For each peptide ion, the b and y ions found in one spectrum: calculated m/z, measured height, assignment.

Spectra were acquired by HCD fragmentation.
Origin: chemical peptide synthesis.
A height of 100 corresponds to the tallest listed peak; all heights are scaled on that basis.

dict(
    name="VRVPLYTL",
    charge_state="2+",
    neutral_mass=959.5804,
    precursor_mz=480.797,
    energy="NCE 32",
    mz=np.array([132.102,226.653,233.150,256.177,355.245,396.213,415.250,565.382,728.445,829.493]),
    intensity=np.array([32.0,2.0,49.0,8.0,13.0,1.0,7.0,88.0,100.0,22.0]),
    assignment=["y_1","b_4++","y_2","b_2","b_3","y_3","b_7++","b_5","b_6","b_7"]
)

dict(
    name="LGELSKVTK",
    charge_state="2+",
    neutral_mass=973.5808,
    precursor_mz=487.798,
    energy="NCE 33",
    mz=np.array([147.113,171.113,248.160,300.155,338.224,347.229,402.745,413.239,431.256,475.324,500.271,562.356,628.366,675.440,727.435,804.483,828.483,861.504]),
    intensity=np.array([26.0,37.0,18.0,37.0,9.0,14.0,8.0,4.0,46.0,11.0,2.0,48.0,2.0,48.0,6.0,23.0,6.0,100.0]),
    assignment=["y_1","b_2","y_2","b_3","y_6++","y_3","y_7++","b_4","y_8++","y_4","b_5","y_5","b_6","y_6","b_7","y_7","b_8","y_8"]
)

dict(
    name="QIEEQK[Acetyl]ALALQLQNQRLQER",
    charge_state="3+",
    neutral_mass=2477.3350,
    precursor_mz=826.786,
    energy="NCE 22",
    mz=np.array([175.119,242.150,371.193,472.257,500.235,536.286,592.828,628.294,656.858,713.400,748.918,798.399,805.460,840.979,926.032,990.061,1054.582,1119.104,1175.646]),
    intensity=np.array([1.0,19.0,6.0,2.0,6.0,4.0,6.0,8.0,17.0,24.0,53.0,6.0,58.0,100.0,59.0,33.0,40.0,96.0,2.0]),
    assignment=["y_1","b_2","b_3","y_7++","b_4","y_8++","y_9++","b_5","y_10++","y_11++","y_12++","b_6","y_13++","y_14++","y_15++","y_16++","y_17++","y_18++","y_19++"]
)

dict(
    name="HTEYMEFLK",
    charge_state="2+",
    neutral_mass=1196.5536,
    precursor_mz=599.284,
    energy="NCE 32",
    mz=np.array([147.113,239.114,260.197,331.634,368.156,396.155,407.265,531.220,536.308,662.260,667.348,791.303,830.412,938.371,959.454,1051.455,1060.502]),
    intensity=np.array([100.0,78.0,50.0,4.0,11.0,4.0,43.0,20.0,15.0,25.0,13.0,82.0,24.0,58.0,49.0,14.0,75.0]),
    assignment=["y_1","b_2","y_2","b_5++","b_3","b_6++","y_3","b_4","y_4","b_5","y_5","b_6","y_6","b_7","y_7","b_8","y_8"]
)

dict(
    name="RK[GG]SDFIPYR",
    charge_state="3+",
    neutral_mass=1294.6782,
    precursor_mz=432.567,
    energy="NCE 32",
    mz=np.array([175.119,218.121,338.182,374.690,435.235,486.278,548.319,601.305,695.388,748.374,861.458]),
    intensity=np.array([17.0,12.0,9.0,2.0,100.0,1.0,5.0,34.0,2.0,36.0,2.0]),
    assignment=["y_1","y_3++","y_2","b_5++","y_3","b_3","y_4","b_4","y_5","b_5","b_6"]
)

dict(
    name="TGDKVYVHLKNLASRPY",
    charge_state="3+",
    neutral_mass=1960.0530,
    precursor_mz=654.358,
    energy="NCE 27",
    mz=np.array([279.134,450.732,474.767,501.267,507.274,531.309,571.322,593.304,599.838,628.343,649.372,684.885,706.388,730.904,763.398,780.438,820.431,900.457,948.526]),
    intensity=np.array([33.3,83.3,33.3,33.3,33.3,33.3,66.7,50.0,33.3,16.7,33.3,33.3,33.3,66.7,33.3,66.7,100.0,16.7,50.0]),
    assignment=["y_2","b_8++","y_8++","b_5","b_9++","y_9++","b_10++","y_5","y_10++","b_11++","y_11++","b_12++","y_6","y_12++","b_7","y_13++","y_7","b_8","y_8"]
)

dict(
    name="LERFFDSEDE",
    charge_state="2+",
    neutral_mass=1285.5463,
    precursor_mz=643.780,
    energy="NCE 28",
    mz=np.array([148.060,243.134,263.087,392.130,399.235,404.703,448.219,479.162,512.740,546.303,570.254,693.372,808.399,895.431,1024.473,1044.427,1139.500,1173.469]),
    intensity=np.array([41.0,10.0,80.0,4.0,10.0,5.0,5.0,4.0,5.0,10.0,13.0,34.0,72.0,36.0,100.0,10.0,53.0,3.0]),
    assignment=["y_1","b_2","y_2","y_3","b_3","b_6++","b_7++","y_4","b_8++","b_4","b_9++","b_5","b_6","b_7","b_8","y_8","b_9","y_9"]
)

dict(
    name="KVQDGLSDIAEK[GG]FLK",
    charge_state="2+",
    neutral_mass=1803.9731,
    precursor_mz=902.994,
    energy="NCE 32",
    mz=np.array([147.113,228.171,260.197,356.229,407.265,471.256,641.362,649.403,778.446,843.421,849.483,956.505,962.567,1077.594,1164.626,1334.731,1449.758]),
    intensity=np.array([61.9,25.4,38.1,57.2,38.1,82.6,38.1,47.6,23.8,41.3,76.2,36.5,42.9,27.0,100.0,90.5,41.3]),
    assignment=["y_1","b_2","y_2","b_3","y_3","b_4","b_6","y_4","y_5","b_8","y_6","b_9","y_7","y_8","y_9","y_11","y_12"]
)

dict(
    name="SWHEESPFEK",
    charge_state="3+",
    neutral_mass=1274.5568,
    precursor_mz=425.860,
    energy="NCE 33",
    mz=np.array([147.113,260.642,270.614,274.119,276.155,304.158,335.135,378.651,411.178,423.224,427.177,501.730,520.277,540.220,594.770,607.309,669.263,736.351,756.295,865.394,1002.453]),
    intensity=np.array([58.0,77.0,3.0,6.0,54.0,4.0,7.0,4.0,44.0,76.0,4.0,41.0,100.0,31.0,9.0,20.0,31.0,8.0,17.0,15.0,3.0]),
    assignment=["y_1","y_4++","b_4++","b_2","y_2","y_5++","b_5++","b_6++","b_3","y_3","b_7++","y_8++","y_4","b_4","y_9++","y_5","b_5","y_6","b_6","y_7","y_8"]
)

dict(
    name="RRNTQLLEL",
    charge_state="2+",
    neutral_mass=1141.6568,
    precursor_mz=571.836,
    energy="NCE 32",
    mz=np.array([132.102,261.145,264.654,313.210,328.683,374.229,385.225,427.252,441.767,487.313,506.288,528.300,656.359,769.443,882.527,986.563]),
    intensity=np.array([8.0,8.0,3.0,4.0,14.0,4.0,27.0,3.0,40.0,1.0,100.0,3.0,2.0,4.0,4.0,2.0]),
    assignment=["y_1","y_2","b_4++","b_2","b_5++","y_3","b_6++","b_3","b_7++","y_4","b_8++","b_4","b_5","b_6","b_7","y_8"]
)

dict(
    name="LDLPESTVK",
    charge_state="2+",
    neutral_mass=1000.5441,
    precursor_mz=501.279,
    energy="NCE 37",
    mz=np.array([147.113,229.118,246.181,330.682,342.202,347.229,434.261,563.304,660.356,773.440,888.467]),
    intensity=np.array([13.0,71.0,10.0,37.0,2.0,12.0,36.0,16.0,100.0,17.0,11.0]),
    assignment=["y_1","b_2","y_2","y_6++","b_3","y_3","y_4","y_5","y_6","y_7","y_8"]
)

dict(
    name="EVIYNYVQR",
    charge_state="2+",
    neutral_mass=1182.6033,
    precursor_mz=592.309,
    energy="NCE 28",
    mz=np.array([175.119,229.118,303.178,342.202,402.246,421.711,478.253,505.266,565.309,679.352,842.416,955.500]),
    intensity=np.array([17.0,100.0,24.0,22.0,31.0,13.0,12.0,2.0,36.0,72.0,98.0,53.0]),
    assignment=["y_1","b_2","y_2","b_3","y_3","y_6++","y_7++","b_4","y_4","y_5","y_6","y_7"]
)